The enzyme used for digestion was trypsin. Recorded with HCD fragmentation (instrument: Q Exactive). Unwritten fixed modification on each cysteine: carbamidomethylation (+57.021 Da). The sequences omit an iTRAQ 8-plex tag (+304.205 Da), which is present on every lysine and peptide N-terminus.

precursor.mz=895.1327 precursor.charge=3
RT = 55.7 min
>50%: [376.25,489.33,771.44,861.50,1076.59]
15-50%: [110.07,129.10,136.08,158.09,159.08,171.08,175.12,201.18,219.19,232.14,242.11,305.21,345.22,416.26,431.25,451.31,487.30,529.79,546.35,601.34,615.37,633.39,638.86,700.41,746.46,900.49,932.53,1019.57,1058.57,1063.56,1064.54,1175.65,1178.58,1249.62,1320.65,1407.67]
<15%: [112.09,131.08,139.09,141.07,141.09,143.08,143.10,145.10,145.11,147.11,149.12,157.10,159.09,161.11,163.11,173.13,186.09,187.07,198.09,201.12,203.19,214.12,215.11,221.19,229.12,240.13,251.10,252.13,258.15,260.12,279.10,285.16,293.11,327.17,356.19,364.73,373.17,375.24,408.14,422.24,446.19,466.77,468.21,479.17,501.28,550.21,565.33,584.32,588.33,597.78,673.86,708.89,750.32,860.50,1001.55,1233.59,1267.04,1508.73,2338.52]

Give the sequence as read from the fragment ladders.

Precursor m/z = 895.1327, charge = 3+, neutral mass = 2682.376 Da.

y ladder from the C-terminus, baseline water + proton = 19.018:
y1 175.12: +156.10 = R
y2 232.14: +57.02 = G
y3 345.22: +113.08 = L/I
y4 416.26: +71.04 = A
y5 487.30: +71.04 = A
y6 601.34: +114.04 = N
y7 700.41: +99.07 = V
y8 771.44: +71.03 = A
y9 900.49: +129.05 = E
y10 1063.56: +163.07 = Y
y11 1178.58: +115.02 = D
y12 1249.62: +71.04 = A
y13 1320.65: +71.03 = A
y14 1407.67: +87.02 = S
y15 1508.73: +101.06 = T
Final y -> MH+: 1174.65 = a gap (residues unknown)

Beginning at a proton (1.007), read the b ions from the N-terminus:
b1 376.25: +375.24 = A with the terminal +304.21
b2 489.33: +113.08 = L/I
b3 546.35: +57.02 = G
b4 633.39: +87.04 = S
b5 746.46: +113.07 = L/I
b6 861.50: +115.04 = D
b7 932.53: +71.03 = A
b8 1019.57: +87.04 = S
b9 1076.59: +57.02 = G
b10 1175.65: +99.06 = V

Peptide matched to the spectrum: AIGSIDASGVTSAADYEAVNAALGR, computed mass 2682.377 Da. The masses do not tell L from I, so that choice is not read from the ladders.

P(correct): 0.99
Fragment annotation: 112.09: Imm-R-NH3, 129.10: GV-CO internal, 131.08: AS-CO internal, 136.08: Imm-Y, 141.07: AS-H2O internal, 143.08: AA internal, 157.10: GV internal, 158.09: y1-NH3, 159.08: AS internal, 173.13: SI-CO internal, 175.12: y1, 186.09: NA internal, 187.07: DA internal, 201.12: SI internal, 214.12: VN internal, 215.11: y2-NH3, 229.12: ID internal, 232.14: y2, 240.13: IGS-H2O internal, 242.11: TSA-H2O internal, 251.10: DY-CO internal, 258.15: IGS internal, 260.12: TSA internal, 279.10: DY internal, 285.16: AVN internal, 293.11: YE internal, 345.22: y3, 356.19: AVNA internal, 373.17: GSID internal, 376.25: b1, 408.14: DYE internal, 416.26: y4, 479.17: ADYE internal, 487.30: y5, 489.33: b2, 546.35: b3, 584.32: y6-NH3, 601.34: y6, 615.37: b4-H2O, 633.39: b4, 700.41: y7, 746.46: b5, 771.44: y8, 861.50: b6, 900.49: y9, 932.53: b7, 1001.55: b8-H2O, 1019.57: b8, 1058.57: b9-H2O, 1063.56: y10, 1076.59: b9, 1175.65: b10, 1178.58: y11, 1249.62: y12, 1320.65: y13, 1407.67: y14, 1508.73: y15